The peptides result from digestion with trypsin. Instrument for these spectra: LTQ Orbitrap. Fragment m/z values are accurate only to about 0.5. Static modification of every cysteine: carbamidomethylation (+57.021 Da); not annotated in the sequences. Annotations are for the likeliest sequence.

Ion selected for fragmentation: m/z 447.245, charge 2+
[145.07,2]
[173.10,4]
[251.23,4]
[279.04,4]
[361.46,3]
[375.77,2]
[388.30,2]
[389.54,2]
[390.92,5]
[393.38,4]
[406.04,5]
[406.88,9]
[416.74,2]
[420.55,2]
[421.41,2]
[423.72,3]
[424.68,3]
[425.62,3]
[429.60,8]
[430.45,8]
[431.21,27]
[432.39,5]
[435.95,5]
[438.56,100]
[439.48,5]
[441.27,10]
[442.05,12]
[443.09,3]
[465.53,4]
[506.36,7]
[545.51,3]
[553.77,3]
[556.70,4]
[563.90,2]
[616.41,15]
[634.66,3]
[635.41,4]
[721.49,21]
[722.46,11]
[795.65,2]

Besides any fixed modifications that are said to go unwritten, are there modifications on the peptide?
No modification to report.

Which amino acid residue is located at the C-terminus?
R, arginine.

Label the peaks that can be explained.
y3 +FAR 393.38, y4 +I 506.36, y7 +SGA 721.49, b2 +TA 173.10, b5 +SGA 388.30, y6-H2O 616.41, a2 145.07, precursor-H2O 2+ 438.56, y7 M+1 722.46

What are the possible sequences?
#1 TASGAIFAR (prob. 0.90)

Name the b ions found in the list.
b2 and b5.

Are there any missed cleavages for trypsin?
None were missed.